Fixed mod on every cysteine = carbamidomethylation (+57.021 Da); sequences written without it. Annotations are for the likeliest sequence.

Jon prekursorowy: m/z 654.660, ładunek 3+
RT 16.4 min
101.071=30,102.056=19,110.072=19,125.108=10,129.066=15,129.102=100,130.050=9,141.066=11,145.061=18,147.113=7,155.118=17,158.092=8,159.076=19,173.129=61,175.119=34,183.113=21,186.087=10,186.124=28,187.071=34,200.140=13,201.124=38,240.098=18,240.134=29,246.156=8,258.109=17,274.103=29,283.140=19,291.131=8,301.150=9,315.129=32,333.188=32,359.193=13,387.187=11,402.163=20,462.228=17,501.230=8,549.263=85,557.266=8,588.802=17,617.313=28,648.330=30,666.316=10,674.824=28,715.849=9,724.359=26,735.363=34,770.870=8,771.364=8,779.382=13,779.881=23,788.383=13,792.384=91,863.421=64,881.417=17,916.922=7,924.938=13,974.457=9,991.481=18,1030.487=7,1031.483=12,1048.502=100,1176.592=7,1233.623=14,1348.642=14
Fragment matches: y1 +R (175.119), y2 +A (246.156), y3 +S (333.188), y4 +E (462.228), y5 +S (549.263), y6 +V (648.330), y7 +S (735.363), y8 +G (792.384), y9 +A (863.421), y10 +Q (991.481), y11 +G (1048.502), y12 +K (1176.592), y12^2+ (588.802), y13 +G (1233.623), y13^2+ (617.313), y14 +D (1348.642), y14^2+ (674.824), y15^2+ +V (724.359), y16^2+ +Q (788.383), y18^2+ +GE (881.417), y19^2+ +S (924.938), b2 +LS (201.124), b4 +GE (387.187), y1-17 (158.092), y10-17 (974.457), y11-18 (1030.487), y11-17 (1031.483), y14-17^2+ (666.316), y15-17^2+ (715.849), y16-18^2+ (779.382), y16-17^2+ (779.881), b2-18 (183.113), b3-18 (240.134), a2 (173.129), a4 (359.193), internal AG (129.066), internal SA-18 (141.066), internal SG (145.061), internal SA (159.076), internal GQ (186.087), internal GK (186.124), internal GE (187.071), internal EQ-18 (240.098), internal EQ (258.109), internal SGE (274.103), internal DGK (301.150), internal GEQ (315.129), internal SGEQ (402.163), imm Q (101.071), imm E (102.056)
Proposed sequence: LSGEQVDGKGQAGSVSESAR (90%)
Modifications: none
Elemental formula: C78H132N26O33
Calculated monoisotopic mass: 1960.9450 Da
Explained intensity: 84%
Backbone bonds with an ion: 18 of 19
Source protein: Frizzled-6 (FZD6, O60353)
Taxon: Homo sapiens
Observed mass: 1960.958 Da

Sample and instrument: The sample derives from Homo sapiens. Sample conditions: material: breast tumor biopsy tissue; clinical group: breast adenocarcinoma. The sample was digested using trypsin. Fragmentation = HCD.